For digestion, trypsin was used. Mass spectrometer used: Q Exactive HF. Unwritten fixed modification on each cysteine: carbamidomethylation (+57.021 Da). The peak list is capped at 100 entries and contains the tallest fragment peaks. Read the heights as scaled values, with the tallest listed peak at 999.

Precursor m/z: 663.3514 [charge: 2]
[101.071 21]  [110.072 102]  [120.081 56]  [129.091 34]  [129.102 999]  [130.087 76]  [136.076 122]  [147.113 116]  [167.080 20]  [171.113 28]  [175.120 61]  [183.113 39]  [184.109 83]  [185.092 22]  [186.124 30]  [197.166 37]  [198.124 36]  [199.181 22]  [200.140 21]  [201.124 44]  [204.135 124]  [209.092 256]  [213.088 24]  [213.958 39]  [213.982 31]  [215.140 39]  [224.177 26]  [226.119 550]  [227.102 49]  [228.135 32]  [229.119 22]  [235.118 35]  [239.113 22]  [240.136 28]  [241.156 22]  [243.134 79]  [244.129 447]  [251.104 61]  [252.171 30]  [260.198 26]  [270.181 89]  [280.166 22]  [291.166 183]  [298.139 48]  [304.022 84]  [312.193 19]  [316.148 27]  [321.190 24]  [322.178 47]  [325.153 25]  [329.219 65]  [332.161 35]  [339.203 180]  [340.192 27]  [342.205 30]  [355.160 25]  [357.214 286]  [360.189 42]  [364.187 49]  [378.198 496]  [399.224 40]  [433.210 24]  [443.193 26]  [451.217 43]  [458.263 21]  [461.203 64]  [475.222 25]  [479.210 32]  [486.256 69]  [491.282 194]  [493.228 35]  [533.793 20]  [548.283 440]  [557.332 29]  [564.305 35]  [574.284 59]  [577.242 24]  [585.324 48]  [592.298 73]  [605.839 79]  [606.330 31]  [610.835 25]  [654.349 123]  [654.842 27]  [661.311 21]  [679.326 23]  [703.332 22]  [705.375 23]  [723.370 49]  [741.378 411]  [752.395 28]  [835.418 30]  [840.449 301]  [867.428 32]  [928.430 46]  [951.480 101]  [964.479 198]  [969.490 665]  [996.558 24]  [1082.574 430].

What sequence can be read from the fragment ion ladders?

Converting the precursor at m/z 663.3514 (2+) to neutral mass gives 1324.688 Da.

Beginning at water plus a proton (19.018), read the y ions from the C-terminus:
y1 147.113: +128.095 = K
y2 204.135: +57.022 = G
y3 291.166: +87.031 = S
y4 378.198: +87.032 = S
y5 491.282: +113.084 = L/I
y6 654.349: +163.067 = Y
y7 741.378: +87.029 = S
y8 840.449: +99.071 = V
y9 969.490: +129.041 = E
y10 1082.574: +113.084 = L/I
From the last y ion to the whole peptide (MH+): 243.12 = a gap that may be D + K, or R + S (this step gives no order)

The b series is read from the N-terminus and starts from a proton (1.007):
b2 244.129: +243.122 = a gap that may be D + K, or R + S (this step gives no order)
b3 357.214: +113.085 = L/I
b4 486.256: +129.042 = E
b5 585.324: +99.068 = V
b7 835.418: +250.094 = a gap that may be S + Y (this step gives no order)

Result: <243.122>LEVSYLSSGK, incomplete where a mass is shown. Mass does not tell L from I, so L stands for either.

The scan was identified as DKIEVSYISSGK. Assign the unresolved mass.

243.122 Da is DK, whose residues add up to 243.122.
Total: 1324.687 Da calculated, 1324.688 Da from the precursor.

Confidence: near certain
Matched peaks:
* 129.102 = y1-H2O
* 969.490 = y9
* 226.119 = b2-H2O
* 378.198 = y4
* 244.129 = b2
* 1082.574 = y10
* 741.378 = y7
* 840.449 = y8
* 357.214 = b3
* 491.282 = y5
* 291.166 = y3
* 339.203 = b3-H2O
* 204.135 = y2
* 654.349 = y6
* 136.076 = imm. Y
* 147.113 = y1
* 951.480 = y9-H2O
* 243.134 = internal IE
* 605.839 = y11++
* 130.087 = y1-NH3
* 486.256 = b4
* 329.219 = a3
* 251.104 = internal SY
* 227.102 = b2-NH3
* 364.187 = internal SYI
* 723.370 = y7-H2O
* 585.324 = b5
* 201.124 = internal IS
* 451.217 = internal SYIS
* 360.189 = y4-H2O
* 183.113 = internal IS-H2O
* 215.140 = internal IE-CO
* 186.124 = y2-H2O
* 835.418 = b7
* 342.205 = internal IEV
* 557.332 = a5
* 654.842 = p-NH3++
* 229.119 = internal EV
* 458.263 = a4